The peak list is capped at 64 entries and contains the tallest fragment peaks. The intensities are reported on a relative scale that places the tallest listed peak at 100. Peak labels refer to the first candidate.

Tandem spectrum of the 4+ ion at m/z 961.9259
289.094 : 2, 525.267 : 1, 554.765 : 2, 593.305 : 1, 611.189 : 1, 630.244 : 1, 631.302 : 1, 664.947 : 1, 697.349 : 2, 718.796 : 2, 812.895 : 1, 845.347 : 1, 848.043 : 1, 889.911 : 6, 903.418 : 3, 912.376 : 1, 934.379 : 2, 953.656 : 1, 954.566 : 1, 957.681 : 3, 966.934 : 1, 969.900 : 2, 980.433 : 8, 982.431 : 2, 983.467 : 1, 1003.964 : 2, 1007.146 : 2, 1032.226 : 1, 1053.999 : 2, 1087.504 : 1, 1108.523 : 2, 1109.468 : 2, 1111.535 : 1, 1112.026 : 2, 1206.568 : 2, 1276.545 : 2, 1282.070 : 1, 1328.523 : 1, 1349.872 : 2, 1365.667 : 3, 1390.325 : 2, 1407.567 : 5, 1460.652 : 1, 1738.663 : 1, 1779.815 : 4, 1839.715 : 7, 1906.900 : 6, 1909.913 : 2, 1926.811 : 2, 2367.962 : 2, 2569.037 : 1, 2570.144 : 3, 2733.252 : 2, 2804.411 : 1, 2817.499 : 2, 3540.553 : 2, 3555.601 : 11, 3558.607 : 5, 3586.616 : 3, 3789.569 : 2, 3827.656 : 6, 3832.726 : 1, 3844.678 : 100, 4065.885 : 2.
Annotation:
980.43 → y7
1108.52 → y8
554.77 → y8 2+
1365.67 → y11
1906.90 → y16
1054.00 → y18 2+
1111.54 → y19 2+
2570.14 → y22
289.09 → b2
934.38 → b8
1738.66 → b15
1839.72 → b16
969.90 → b17 2+
631.30 → y10-NH3 2+
957.68 → precursor-NH3 4+
3844.68 → precursor
Sequence: C[Carbamidomethyl]QPGYRGDGFHC[Carbamidomethyl]TSDTVPEDSISGLKPC[Carbamidomethyl]EYQQR (very likely)
PTMs: carbamidomethylation on C1, carbamidomethylation on C12 and carbamidomethylation on C28; Formula: C160H242N48O57S3; Precursor mass error: +1.8 ppm; Bond coverage: 10 of 32; Precursor neutral mass: 3843.674 Da; Stretches of unproven order: C1-Q2, P3-D8, G9-H11, C12-S14, P18-I22, S23-L25, P27-R33

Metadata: The material is from Mus musculus. The sample: material: sperm from caudal epididymis; time: 8 weeks old; multiplexed genotypes: Tmem232 knockout and wild type. The proteins underwent trypsin digestion. Measured on timsTOF Pro. Where isotope peaks gave a fragment's charge, it was converted to its singly charged m/z.